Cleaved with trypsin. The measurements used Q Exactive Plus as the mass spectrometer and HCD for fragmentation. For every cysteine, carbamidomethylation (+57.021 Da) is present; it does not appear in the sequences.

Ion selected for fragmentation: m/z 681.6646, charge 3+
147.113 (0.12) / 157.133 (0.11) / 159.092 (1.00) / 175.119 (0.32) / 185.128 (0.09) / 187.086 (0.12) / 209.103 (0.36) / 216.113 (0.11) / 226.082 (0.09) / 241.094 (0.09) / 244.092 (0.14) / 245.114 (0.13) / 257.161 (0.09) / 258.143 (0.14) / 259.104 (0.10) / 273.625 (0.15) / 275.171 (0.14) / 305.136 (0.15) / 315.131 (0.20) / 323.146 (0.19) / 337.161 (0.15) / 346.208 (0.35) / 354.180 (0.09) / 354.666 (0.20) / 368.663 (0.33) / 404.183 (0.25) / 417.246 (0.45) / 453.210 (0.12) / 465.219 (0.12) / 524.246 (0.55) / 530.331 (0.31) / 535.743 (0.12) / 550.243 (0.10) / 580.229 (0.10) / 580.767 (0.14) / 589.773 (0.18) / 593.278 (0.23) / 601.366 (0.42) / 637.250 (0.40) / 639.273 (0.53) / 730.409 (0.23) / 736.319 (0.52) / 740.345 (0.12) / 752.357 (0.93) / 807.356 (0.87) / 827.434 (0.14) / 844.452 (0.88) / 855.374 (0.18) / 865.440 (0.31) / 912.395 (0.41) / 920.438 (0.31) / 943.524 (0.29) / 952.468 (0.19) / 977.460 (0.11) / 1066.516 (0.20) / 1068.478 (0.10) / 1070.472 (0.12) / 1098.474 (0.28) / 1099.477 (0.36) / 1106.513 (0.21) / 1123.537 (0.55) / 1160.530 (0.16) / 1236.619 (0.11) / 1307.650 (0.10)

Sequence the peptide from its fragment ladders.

The neutral mass calculated from the precursor m/z 681.6646 and charge 3+ is 2041.972 Da.

y ladder from the C-terminus, baseline water + proton = 19.018:
y1 175.119: +156.101 = R
y3 453.210: +278.091 = perhaps D + Y, or F + M, or M + M(+15.99) (order unknown)
y4 524.246: +71.036 = A
y5 639.273: +115.027 = D
y6 752.357: +113.084 = L/I
y7 865.440: +113.083 = L/I
y8 952.468: +87.028 = S
y9 1066.516: +114.048 = N
y10 1123.537: +57.021 = G
y11 1236.619: +113.082 = L/I
y12 1307.650: +71.031 = A
Difference between MH+ and the last y ion: 735.33 = an open gap

b ladder, read from the N-terminal end, beginning with a proton (1.007):
b2 209.103: +208.096 = perhaps A + H (order unknown)
b3 323.146: +114.043 = N
b5 580.229: +257.083 = perhaps C(+57.02) + P, or E + Q (order unknown)
b6 637.250: +57.021 = G
b7 736.319: +99.069 = V
b8 807.356: +71.037 = A
b9 920.438: +113.082 = L/I
b10 977.460: +57.022 = G

What the steps support is [208.096 Da]N[257.083 Da]GVALGNSLLDA[278.091 Da]R; they leave the rest open. Any L could be I.

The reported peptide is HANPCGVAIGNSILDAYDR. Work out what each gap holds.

The gap of 208.096 is HA, calculated 208.096.
The gap of 257.083 is PC[Carbamidomethyl], calculated 257.083.
The gap of 278.091 is YD, calculated 278.090.
The peptide's calculated mass is 2041.964 Da.

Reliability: high, 99%
Matched peaks:
- 157.133: int. AI-CO
- 175.119: y1
- 185.128: int. AI
- 209.103: b2
- 241.094: int. GNS-H2O
- 259.104: int. GNS
- 305.136: b3-H2O
- 323.146: b3
- 368.663: b7++
- 404.183: b8++
- 453.210: y3
- 524.246: y4
- 580.229: b5
- 580.767: b12-H2O++
- 589.773: b12++
- 637.250: b6
- 639.273: y5
- 736.319: b7
- 752.357: y6
- 807.356: b8
- 865.440: y7
- 920.438: b9
- 952.468: y8
- 977.460: b10
- 1066.516: y9
- 1106.513: y10-NH3
- 1123.537: y10
- 1160.530: b12-H2O
- 1236.619: y11
- 1307.650: y12